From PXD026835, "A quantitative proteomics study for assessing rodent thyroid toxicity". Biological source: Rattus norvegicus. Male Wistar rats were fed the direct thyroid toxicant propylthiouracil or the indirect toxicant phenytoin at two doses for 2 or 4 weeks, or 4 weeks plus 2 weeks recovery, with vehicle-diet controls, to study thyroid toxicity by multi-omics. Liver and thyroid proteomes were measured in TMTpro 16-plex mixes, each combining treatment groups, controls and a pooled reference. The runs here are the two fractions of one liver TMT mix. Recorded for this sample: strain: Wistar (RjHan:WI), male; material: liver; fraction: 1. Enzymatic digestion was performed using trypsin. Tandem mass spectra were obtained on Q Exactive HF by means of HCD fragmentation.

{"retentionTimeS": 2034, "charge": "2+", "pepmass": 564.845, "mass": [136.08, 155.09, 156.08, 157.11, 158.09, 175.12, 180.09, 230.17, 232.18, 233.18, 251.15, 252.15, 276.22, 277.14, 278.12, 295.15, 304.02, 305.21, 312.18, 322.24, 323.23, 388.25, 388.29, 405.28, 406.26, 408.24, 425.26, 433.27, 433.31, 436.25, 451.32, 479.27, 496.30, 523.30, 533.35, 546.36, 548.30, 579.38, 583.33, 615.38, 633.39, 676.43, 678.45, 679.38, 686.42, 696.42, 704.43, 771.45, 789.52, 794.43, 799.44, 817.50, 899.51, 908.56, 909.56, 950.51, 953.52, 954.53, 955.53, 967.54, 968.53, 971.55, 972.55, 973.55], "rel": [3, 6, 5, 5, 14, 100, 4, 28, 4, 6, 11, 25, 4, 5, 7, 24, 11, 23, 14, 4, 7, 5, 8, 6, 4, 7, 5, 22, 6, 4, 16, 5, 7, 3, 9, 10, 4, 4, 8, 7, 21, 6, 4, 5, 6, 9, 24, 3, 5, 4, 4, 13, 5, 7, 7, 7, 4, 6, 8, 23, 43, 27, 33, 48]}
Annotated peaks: 175.12 [y1]; 295.15 [y2-NH3]; 704.43 [b4]; 305.21 [whole tag]; 433.27 [b1]; 633.39 [b3]; 158.09 [y1-NH3]; 312.18 [y2]; 817.50 [b5]; 546.36 [b2]; 696.42 [y6]; 583.33 [y5]; 615.38 [b3-H2O]; 408.24 [y3-NH3]; 496.30 [y4]; 686.42 [b4-H2O]; 676.43 [a4]; 405.28 [a1]; 425.26 [y3]; 679.38 [y6-NH3]; 789.52 [a5]; 479.27 [y4-NH3]; 157.11 [y1-H2O]
Candidate: [+304.2071]-QLSALHR
Estimated probability: 99%
Modified residues: a TMTpro tag on the N-terminus
Backbone bonds with an ion: 6 of 6
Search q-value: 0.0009
Observed mass: 1127.675 Da